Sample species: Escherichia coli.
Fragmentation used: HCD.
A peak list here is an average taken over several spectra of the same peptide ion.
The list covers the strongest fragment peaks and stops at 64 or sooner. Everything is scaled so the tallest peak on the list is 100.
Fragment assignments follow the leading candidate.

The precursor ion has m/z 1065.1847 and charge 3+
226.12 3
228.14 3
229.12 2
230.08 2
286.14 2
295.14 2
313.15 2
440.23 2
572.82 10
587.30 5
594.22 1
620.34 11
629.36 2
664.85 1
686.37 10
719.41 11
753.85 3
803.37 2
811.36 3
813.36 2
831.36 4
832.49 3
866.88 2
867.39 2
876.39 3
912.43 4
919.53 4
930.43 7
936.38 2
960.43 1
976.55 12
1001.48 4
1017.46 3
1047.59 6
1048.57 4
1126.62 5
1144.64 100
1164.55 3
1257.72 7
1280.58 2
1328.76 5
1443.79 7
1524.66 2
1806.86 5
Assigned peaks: 620.34 = y_6 | 719.41 = y_7 | 832.49 = y_8 | 919.53 = y_9 | 976.55 = y_10 | 1047.59 = y_11 | 1144.64 = y_12 | 572.82 = y_12++ | 1257.72 = y_13 | 629.36 = y_13++ | 1328.76 = y_14 | 1443.79 = y_15 | 831.36 = b_7 | 930.43 = b_8 | 1017.46 = b_9 | 1126.62 = y_12-H2O | 813.36 = b_7-H2O | 912.43 = b_8-H2O | 866.88 = b_15-H2O++ | 867.39 = b_15-NH3++ | 803.37 = a_7 | 226.12 = internal-PAG | 228.14 = internal-NL | 229.12 = internal-LD | 230.08 = internal-DN | 313.15 = internal-PAGS | 440.23 = internal-PRDA | 587.30 = internal-PRDAF | 686.37 = internal-PRDAFV
Best hit: EDPRDAFVSNNYDNLDALPAGSIVGTSSLR, probable, 90%
Modified residues: none | Formula: C136H213N39O50 | Intensity explained: 87% | Bond coverage: 13 of 29 | Order not shown by the fragments: E1-F7, N10-L15, G25-R30